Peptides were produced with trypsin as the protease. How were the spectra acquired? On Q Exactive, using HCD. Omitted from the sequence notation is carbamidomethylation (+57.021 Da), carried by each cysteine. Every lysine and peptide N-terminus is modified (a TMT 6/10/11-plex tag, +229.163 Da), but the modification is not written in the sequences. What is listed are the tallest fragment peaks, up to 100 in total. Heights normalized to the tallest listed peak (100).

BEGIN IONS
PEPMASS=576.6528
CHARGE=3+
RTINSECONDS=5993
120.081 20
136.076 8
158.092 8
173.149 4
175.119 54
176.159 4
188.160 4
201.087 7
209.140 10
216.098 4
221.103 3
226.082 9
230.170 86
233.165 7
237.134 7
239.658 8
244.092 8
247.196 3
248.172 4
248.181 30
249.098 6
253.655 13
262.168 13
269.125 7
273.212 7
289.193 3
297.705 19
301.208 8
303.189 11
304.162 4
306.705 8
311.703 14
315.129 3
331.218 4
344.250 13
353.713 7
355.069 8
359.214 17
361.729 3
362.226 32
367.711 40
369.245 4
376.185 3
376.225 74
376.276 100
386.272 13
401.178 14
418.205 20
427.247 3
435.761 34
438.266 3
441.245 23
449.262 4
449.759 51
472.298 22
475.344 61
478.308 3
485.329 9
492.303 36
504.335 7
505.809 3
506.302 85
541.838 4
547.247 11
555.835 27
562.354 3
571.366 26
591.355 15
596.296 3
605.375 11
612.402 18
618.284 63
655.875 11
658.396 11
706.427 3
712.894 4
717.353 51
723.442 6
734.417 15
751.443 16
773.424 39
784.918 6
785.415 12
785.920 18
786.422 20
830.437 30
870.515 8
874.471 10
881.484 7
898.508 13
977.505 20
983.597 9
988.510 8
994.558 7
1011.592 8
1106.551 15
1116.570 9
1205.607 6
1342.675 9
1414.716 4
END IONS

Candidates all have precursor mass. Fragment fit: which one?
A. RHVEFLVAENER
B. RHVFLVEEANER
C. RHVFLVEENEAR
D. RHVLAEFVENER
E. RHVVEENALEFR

Answer: A, RHVEFLVAENER. Matched b and y ions: 24 for A, 13 for B, 9 for C, 13 for D and 7 for E.

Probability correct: 0.99
Labelled peaks:
- imm F, 120.081
- y1-NH3+, 158.092
- y1+, 175.119
- int AE, 201.087
- int HV-CO, 209.140
- int EN-CO, 216.098
- int EN-H2O, 226.082
- intact tag, 230.170
- int HV, 237.134
- int EN, 244.092
- b2-NH3++, 253.655
- b2++, 262.168
- b3-NH3++, 303.189
- y2+, 304.162
- b3++, 311.703
- int AEN, 315.129
- b4-NH3++, 367.711
- int VEF, 376.185
- b4++, 376.225
- b1+, 386.272
- y3-NH3+, 401.178
- y3+, 418.205
- b5-NH3++, 441.245
- b5++, 449.759
- b6++, 506.302
- y4+, 547.247
- b7++, 555.835
- b8++, 591.355
- b3-NH3+, 605.375
- y5+, 618.284
- b9++, 655.875
- b10++, 712.894
- y6+, 717.353
- a4+, 723.442
- b4-NH3+, 734.417
- b4+, 751.443
- y7+, 830.437
- a5+, 870.515
- b5-NH3+, 881.484
- b5+, 898.508
- y8+, 977.505
- a6+, 983.597
- b6-NH3+, 994.558
- b6+, 1011.592
- y9+, 1106.551
- y10+, 1205.607
- y11+, 1342.675